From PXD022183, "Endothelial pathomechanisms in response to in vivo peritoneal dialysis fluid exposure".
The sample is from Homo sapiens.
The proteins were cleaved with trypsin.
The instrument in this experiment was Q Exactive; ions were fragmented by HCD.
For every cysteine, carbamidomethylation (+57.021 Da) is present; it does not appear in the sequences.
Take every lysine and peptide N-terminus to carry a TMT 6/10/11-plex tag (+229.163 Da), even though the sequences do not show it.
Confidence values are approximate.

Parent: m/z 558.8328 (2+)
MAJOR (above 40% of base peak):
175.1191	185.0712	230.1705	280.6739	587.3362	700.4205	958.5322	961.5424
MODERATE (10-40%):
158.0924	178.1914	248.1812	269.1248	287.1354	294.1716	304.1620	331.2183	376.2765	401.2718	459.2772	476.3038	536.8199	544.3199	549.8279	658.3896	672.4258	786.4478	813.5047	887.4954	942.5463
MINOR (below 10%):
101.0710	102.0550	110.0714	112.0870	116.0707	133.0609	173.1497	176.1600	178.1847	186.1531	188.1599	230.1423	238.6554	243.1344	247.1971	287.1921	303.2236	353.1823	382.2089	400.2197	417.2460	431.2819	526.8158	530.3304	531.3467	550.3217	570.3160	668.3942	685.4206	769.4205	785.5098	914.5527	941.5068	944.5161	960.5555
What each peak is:
* 101.0710 = Imm-Q
* 102.0550 = Imm-E
* 112.0870 = Imm-R-NH3
* 158.0924 = y1-NH3
* 175.1191 = y1
* 230.1705 = whole tag
* 243.1344 = int(LE)
* 287.1354 = y2-NH3
* 303.2236 = a1
* 304.1620 = y2
* 331.2183 = b1
* 400.2197 = y3-NH3
* 417.2460 = y3
* 431.2819 = a2
* 459.2772 = b2
* 530.3304 = y4
* 549.8279 = p-H2O++
* 550.3217 = p-NH3++
* 587.3362 = b3
* 658.3896 = y5
* 672.4258 = a4
* 700.4205 = b4
* 769.4205 = y6-NH3
* 785.5098 = a5
* 786.4478 = y6
* 813.5047 = b5
* 914.5527 = a6
* 942.5463 = b6
ID: TQQLLER
Match confidence: confident, 99%
Modified residues: only the fixed ones | Monoisotopic mass: 1115.6502 Da | Mass error: +0.8 ppm | From protein: Large ribosomal subunit protein mL38 (MRPL38, Q96DV4) | Species: Homo sapiens | Residues the ladder does not order: none